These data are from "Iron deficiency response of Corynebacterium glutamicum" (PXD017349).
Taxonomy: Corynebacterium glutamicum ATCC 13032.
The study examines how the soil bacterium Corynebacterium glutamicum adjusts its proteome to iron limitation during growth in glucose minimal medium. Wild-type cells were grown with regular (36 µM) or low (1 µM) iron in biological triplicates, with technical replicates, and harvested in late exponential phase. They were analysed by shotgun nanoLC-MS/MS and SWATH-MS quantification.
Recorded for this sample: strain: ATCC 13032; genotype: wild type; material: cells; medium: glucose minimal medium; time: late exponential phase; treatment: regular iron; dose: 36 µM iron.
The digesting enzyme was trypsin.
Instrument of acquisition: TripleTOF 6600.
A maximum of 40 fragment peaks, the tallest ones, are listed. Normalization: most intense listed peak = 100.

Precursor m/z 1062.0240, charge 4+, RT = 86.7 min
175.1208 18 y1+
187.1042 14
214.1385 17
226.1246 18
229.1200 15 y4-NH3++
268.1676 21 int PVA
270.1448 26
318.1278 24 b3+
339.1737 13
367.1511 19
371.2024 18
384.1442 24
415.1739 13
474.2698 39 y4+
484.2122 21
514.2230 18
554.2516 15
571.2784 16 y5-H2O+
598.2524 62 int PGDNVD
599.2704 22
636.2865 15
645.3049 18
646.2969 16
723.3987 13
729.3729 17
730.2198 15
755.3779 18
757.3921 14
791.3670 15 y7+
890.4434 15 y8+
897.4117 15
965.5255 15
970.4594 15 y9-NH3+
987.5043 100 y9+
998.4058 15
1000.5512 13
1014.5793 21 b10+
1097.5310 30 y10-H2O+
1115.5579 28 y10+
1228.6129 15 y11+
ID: TTDVTGVVKLPEGTEMVMPGDNVDMSVTLIQPVAMDEGLR, low, 60%
Observed mass: 4244.067 Da